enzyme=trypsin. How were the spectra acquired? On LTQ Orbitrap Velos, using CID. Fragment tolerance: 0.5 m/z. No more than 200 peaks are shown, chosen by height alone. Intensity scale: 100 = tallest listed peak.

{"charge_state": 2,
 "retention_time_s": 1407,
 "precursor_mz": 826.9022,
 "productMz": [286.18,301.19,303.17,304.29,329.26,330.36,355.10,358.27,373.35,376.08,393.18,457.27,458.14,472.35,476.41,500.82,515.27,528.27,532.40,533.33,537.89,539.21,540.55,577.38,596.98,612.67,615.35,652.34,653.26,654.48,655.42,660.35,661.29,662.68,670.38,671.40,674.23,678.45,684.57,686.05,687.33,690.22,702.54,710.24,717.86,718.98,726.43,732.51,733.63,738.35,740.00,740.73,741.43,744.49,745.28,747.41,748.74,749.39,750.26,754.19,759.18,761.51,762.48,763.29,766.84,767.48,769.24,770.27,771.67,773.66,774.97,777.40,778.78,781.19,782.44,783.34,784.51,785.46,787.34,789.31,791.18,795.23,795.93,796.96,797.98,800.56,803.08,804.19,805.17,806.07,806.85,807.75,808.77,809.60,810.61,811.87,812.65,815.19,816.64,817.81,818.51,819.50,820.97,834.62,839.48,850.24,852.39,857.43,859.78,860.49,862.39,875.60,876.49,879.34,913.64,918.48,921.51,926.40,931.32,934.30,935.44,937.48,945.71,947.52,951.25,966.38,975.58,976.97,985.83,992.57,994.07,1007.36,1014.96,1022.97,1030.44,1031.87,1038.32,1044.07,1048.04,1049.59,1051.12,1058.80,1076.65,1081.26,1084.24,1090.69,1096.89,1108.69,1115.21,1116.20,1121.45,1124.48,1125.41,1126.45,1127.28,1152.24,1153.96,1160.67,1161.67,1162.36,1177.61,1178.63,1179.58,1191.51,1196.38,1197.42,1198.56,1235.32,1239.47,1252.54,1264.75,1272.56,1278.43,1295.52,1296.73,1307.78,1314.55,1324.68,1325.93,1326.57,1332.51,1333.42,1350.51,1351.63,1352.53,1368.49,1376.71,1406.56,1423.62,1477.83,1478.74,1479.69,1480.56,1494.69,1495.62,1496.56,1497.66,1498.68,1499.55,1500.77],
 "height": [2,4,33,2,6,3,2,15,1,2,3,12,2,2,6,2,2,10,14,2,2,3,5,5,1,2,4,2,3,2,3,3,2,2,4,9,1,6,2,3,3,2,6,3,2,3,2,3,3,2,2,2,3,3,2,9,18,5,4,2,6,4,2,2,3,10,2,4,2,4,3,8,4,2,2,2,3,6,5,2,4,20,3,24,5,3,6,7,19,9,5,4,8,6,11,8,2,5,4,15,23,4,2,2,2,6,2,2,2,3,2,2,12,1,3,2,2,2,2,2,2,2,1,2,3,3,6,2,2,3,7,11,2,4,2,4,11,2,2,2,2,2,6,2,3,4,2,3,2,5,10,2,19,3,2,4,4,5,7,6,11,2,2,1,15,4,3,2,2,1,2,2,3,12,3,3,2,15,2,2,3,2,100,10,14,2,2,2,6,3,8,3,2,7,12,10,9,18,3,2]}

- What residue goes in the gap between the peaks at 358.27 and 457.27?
  They sit 99.00 apart, and that matches valine (V) (residue mass 99.07).

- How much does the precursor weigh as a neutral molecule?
  1651.790 Da, from (m/z − 1.00728) × 2.

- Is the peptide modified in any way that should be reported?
  Yes, report a TMT 6/10/11-plex tag on the N-terminus and N-ethylmaleimide on C9.

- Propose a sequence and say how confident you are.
  #1 (tmt)-QVASSTGFC(nem)DQR [near certain]

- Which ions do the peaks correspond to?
  1350.51  b10
303.17  y2
1125.41  y9
817.81  p-18(2+)
358.27  b1
1196.38  y10
1295.52  y11
457.27  b2
1038.32  y8
1007.36  b8
1351.63  b10 isotope
528.27  b3
1478.74  b11
785.46  b6-18
850.24  y6
615.35  b4
1197.42  y10 isotope
1126.45  y9 isotope
1479.69  b11 isotope
860.49  b7
1332.51  b10-18
1333.42  b10-18 isotope
458.14  b2 isotope

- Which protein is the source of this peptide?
  Dystrophin (Dmd, P11531), residues 3214 to 3225.